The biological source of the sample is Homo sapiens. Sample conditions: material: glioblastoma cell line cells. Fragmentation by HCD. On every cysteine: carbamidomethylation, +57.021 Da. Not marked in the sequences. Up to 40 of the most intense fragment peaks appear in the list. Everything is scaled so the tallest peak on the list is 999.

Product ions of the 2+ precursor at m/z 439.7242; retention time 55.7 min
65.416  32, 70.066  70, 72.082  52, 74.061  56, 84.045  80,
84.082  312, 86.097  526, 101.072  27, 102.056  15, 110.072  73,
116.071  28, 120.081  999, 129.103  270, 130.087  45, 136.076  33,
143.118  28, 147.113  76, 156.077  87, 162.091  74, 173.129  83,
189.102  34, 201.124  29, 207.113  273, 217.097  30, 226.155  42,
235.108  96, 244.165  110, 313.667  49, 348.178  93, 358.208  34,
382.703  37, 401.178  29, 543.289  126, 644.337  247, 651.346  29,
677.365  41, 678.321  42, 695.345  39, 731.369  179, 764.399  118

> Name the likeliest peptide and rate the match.
FSTGQNPK (confidence 0.99)

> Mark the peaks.
P immonium at 70.066 | T immonium at 74.061 | Q-NH3 immonium at 84.045 | K-NH3 immonium at 84.082 | Q immonium at 101.072 | F immonium at 120.081 | y1-H2O at 129.103 | y1-NH3 at 130.087 | y1 at 147.113 | a2 at 207.113 | b2-H2O at 217.097 | y2-H2O at 226.155 | b2 at 235.108 | y2 at 244.165 | y6-H2O++ at 313.667 | y3 at 358.208 | TGQN internal at 401.178 | y5 at 543.289 | y6 at 644.337 | y7 at 731.369

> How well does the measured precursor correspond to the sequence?
The expected m/z is 439.7220, making the error +5.1 ppm.

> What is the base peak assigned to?
m/z: 120.081 | Ion: F immonium | Description: the immonium ion of phenylalanine

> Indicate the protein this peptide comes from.
Tetratricopeptide repeat protein 5 (TTC5, Q8N0Z6), residues 194 to 201.